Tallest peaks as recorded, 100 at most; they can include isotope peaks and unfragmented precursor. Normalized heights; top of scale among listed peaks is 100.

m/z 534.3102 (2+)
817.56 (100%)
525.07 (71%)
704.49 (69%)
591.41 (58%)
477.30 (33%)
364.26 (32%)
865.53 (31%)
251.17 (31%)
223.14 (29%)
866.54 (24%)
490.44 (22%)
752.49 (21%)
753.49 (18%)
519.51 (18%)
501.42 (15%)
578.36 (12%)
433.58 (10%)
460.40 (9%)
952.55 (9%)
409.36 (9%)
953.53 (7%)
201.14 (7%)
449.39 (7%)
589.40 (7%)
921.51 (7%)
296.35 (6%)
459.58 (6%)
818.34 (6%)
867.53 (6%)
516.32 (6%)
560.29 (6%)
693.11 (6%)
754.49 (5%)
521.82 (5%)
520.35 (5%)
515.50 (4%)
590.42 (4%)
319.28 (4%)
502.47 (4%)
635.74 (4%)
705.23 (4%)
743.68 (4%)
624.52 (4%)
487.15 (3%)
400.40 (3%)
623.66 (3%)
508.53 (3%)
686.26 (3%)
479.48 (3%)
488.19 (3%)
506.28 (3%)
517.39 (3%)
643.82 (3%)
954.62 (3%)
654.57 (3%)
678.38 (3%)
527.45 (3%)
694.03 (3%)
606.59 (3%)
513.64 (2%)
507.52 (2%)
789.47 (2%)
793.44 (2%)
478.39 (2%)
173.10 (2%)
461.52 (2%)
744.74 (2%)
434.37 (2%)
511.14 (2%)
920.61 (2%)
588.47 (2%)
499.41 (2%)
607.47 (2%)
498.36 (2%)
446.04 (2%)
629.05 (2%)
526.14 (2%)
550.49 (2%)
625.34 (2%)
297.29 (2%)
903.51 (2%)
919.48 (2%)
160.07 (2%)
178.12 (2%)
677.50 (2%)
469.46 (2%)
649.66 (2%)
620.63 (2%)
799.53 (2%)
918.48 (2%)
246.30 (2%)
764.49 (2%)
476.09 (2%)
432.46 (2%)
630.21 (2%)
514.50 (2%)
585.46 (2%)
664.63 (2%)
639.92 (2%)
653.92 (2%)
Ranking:
* SYLLTPFVK (prob. 99%)
Elemental formula: C53H82N10O13 | Calculated monoisotopic mass: 1066.6063 Da | Error: -0.4 ppm | Intensity explained: 55% | Bond coverage: 5 of 8
What each peak is:
| m/z | ion |
|---|---|
| 817.56 | y7 |
| 525.07 | p-H2O²⁺ |
| 704.49 | y6 |
| 591.41 | y5 |
| 477.30 | b4 |
| 364.26 | b3 |
| 251.17 | b2 |
| 223.14 | a2 |
| 490.44 | y4 |
| 578.36 | b5 |
| 409.36 | y7²⁺ |
| 921.51 | b8 |
| 560.29 | b5-H2O |
| 478.39 | b4 iso1 |

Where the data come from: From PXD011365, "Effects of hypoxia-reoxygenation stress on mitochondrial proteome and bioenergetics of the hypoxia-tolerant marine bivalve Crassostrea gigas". Sample organism: Magallana gigas. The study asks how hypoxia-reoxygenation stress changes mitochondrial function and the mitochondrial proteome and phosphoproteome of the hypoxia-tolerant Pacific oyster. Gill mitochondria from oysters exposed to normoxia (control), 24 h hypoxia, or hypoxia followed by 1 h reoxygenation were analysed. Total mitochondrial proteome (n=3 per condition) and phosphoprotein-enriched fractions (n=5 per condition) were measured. The proteins had been digested by trypsin. Fragment tolerance: 0.5 m/z.